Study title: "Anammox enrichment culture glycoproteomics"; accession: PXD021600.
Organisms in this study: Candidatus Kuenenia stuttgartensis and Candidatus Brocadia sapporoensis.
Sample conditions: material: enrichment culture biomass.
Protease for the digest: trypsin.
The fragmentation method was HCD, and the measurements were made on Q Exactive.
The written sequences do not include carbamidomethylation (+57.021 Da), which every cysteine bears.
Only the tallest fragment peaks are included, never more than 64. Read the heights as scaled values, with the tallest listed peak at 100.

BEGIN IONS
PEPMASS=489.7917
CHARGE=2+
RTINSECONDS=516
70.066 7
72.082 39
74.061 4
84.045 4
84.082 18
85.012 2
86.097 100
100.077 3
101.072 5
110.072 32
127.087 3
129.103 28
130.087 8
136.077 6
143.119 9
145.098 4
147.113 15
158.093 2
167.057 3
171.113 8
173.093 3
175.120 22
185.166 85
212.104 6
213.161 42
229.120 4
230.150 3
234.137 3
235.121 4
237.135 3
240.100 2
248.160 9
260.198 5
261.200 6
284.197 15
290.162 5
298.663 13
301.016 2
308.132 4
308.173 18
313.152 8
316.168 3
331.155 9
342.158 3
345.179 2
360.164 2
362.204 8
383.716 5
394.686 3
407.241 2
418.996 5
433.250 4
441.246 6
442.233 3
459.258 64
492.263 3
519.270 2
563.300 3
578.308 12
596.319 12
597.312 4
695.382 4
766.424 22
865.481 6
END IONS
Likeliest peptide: LVAVHPNTK
Probability correct: 99%
Mods: none
Molecular formula: C44H75N13O12
Monoisotopic mass: 977.5658 Da
Cleavages seen: 8 of 8
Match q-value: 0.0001
Residues the ladder does not order: none
Ion assignments: 147.113 y1 | 248.160 y2 | 362.204 y3 | 459.258 y4 | 596.319 y5 | 298.663 y5 2+ | 695.382 y6 | 766.424 y7 | 383.716 y7 2+ | 433.250 y8 2+ | 213.161 b2 | 284.197 b3 | 129.103 y1-H2O | 130.087 y1-NH3 | 230.150 y2-H2O | 345.179 y3-NH3 | 441.246 y4-H2O | 442.233 y4-NH3 | 578.308 y5-H2O | 185.166 a2 | 143.119 internal VA-CO | 171.113 internal VA | 212.104 internal PN | 235.121 internal HP | 237.135 internal VH | 308.173 internal AVH | 313.152 internal PNT | 407.241 internal VAVH | 70.066 Imm-P | 72.082 Imm-V | 74.061 Imm-T | 84.082 Imm-K-NH3 | 86.097 Imm-L/I | 110.072 Imm-H